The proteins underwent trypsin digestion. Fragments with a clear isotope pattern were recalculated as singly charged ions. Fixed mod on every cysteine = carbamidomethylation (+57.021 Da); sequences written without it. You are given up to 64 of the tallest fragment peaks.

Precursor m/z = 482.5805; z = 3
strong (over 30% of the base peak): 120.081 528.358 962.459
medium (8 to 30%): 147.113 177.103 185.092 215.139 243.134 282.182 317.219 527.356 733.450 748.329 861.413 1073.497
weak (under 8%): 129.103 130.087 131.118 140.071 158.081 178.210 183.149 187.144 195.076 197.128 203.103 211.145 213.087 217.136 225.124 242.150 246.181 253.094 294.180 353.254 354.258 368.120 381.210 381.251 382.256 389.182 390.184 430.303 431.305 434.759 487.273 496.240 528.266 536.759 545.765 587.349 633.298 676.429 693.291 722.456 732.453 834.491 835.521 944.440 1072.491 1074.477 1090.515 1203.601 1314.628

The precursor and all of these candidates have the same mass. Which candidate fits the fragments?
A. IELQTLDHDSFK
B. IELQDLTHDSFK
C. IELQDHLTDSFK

IELQTLDHDSFK, candidate A.

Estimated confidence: 99%
Labelled peaks:
120.081 → imm(F)
129.103 → y1-18
130.087 → y1-17
147.113 → y1
215.139 → a2
225.124 → b2-18
243.134 → b2
294.180 → y2
368.120 → internal DHD
381.210 → y3
496.240 → y4
536.759 → y9-18^2
545.765 → y9^2
633.298 → y5
748.329 → y6
861.413 → y7
944.440 → y8-18
962.459 → y8
1073.497 → y9-17
1090.515 → y9
1203.601 → y10
1314.628 → y11-18